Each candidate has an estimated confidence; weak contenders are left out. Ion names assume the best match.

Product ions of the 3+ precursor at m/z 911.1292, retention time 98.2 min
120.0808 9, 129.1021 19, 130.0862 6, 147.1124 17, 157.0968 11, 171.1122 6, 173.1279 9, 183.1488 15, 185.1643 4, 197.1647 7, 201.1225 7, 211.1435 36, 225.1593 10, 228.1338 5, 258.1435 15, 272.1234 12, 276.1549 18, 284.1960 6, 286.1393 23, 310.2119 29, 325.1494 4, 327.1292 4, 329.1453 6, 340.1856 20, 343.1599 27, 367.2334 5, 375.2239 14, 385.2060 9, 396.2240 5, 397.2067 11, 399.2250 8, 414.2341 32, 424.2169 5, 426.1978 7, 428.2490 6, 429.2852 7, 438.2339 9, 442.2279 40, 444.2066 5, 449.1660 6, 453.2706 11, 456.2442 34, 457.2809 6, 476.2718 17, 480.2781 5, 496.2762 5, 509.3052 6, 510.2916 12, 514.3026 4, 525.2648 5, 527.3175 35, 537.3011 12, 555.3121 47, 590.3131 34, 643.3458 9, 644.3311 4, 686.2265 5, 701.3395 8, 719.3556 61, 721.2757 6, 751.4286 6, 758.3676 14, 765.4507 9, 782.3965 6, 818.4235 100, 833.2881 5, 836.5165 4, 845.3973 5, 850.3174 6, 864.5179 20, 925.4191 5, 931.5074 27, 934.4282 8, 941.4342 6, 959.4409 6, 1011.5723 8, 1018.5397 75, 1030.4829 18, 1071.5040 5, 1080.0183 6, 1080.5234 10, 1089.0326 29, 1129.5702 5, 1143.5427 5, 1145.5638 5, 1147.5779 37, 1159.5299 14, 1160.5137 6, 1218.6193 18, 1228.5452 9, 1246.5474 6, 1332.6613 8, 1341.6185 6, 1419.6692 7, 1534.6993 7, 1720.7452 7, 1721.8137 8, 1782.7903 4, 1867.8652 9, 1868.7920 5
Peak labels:
- 147.1124: y1 +K
- 276.1549: y2 +E
- 375.2239: y3 +V
- 476.2718: y4 +T
- 590.3131: y5 +N
- 719.3556: y6 +E
- 818.4235: y7 +V
- 931.5074: y8 +I
- 1018.5397: y9 +S
- 1147.5779: y10 +E
- 1218.6193: y11 +A
- 1332.6613: y12 +N
- 1867.8652: y17
- 934.4282: y17²⁺
- 1089.0326: y20²⁺ +PLV
- 1145.5638: y21²⁺ +L
- 157.0968: b2 +GV
- 272.1234: b3 +D
- 329.1453: b4 +G
- 442.2279: b5 +L
- 555.3121: b6 +L
- 765.4507: b8 +PL
- 864.5179: b9 +V
- 130.0862: y1-NH3
- 258.1435: y2-H2O
- 701.3395: y6-H2O
- 1129.5702: y10-H2O
- 925.4191: y17-H2O²⁺
- 1080.0183: y20-H2O²⁺
- 1080.5234: y20-NH3²⁺
- 424.2169: b5-H2O
- 537.3011: b6-H2O
- 129.1021: a2
- 414.2341: a5
- 527.3175: a6
- 836.5165: a9
- 171.1122: int GL
- 173.1279: int SI-CO
- 183.1488: int LP-CO
- 201.1225: int SI
- 211.1435: int LP
- 284.1960: int GLL
- 286.1393: int DGL
- 310.2119: int PLV
- 325.1494: int VEN-H2O
- 343.1599: int VEN
- 385.2060: int VDGL
- 399.2250: int DGLL
- 444.2066: int VENT
- 449.1660: int FGED
- 456.2442: int IVEN
- 457.2809: int PLVF
- 514.3026: int PLVFG
- 643.3458: int PLVFGE
- 120.0808: imm F
Top candidate: GVDGLLPLVFGEDSNAESIVENTVEK, firm, 99%
Mods: none; Monoisotopic mass: 2730.3600 Da; Mass error: +2.1 ppm; Cleavages seen: 19 of 25; Measured neutral mass: 2730.366 Da; Order not fixed by the main ion series: G1-V2, P7-L8, F10-S14

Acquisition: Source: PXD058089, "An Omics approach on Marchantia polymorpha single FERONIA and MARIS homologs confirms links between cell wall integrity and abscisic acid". The material is from Marchantia polymorpha. Experimental condition: run type: fraction series; material: thallus with rhizoids; pooled conditions: Tak-1, Tak-2, Mpfer-1, Mpmri-1; extract: strong cation exchange fractionation; fraction: SCX fraction 7. Proteins were proteolysed with trypsin. Run on Q Exactive Plus, fragmented with HCD.